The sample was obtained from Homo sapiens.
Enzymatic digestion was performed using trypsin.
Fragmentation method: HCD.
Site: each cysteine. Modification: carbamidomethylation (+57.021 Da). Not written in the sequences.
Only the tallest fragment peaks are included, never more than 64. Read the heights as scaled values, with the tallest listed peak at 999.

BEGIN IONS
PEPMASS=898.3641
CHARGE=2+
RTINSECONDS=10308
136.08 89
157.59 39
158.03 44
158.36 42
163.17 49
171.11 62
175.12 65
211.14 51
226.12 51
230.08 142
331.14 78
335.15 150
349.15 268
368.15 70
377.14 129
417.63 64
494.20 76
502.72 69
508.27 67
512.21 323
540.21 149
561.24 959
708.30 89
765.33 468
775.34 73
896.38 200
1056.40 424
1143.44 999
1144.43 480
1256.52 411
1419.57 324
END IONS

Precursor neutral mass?
In daltons, 1794.714, from (m/z − 1.00728) × 2.

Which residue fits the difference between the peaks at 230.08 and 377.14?
They sit 147.06 apart, and that matches phenylalanine (F) (residue mass 147.07).

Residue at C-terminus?
Arginine (R).

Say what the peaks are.
175.12 y1; 335.15 y2; 561.24 y4; 708.30 y5; 765.33 y6; 896.38 y7; 1056.40 y8; 1143.44 y9; 1256.52 y10; 1419.57 y11; 230.08 b3; 377.14 b4; 540.21 b5; 349.15 a4; 512.21 a5; 136.08 imm(Y)

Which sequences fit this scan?
1. N(+0.98)GGFYLSCMGFPECR (confident)

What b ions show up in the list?
b3, b4 and b5.

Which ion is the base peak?
Assignment for m/z 1143.44: y9, i.e. the last 9 residues (SCMGFPECR), charge 1+.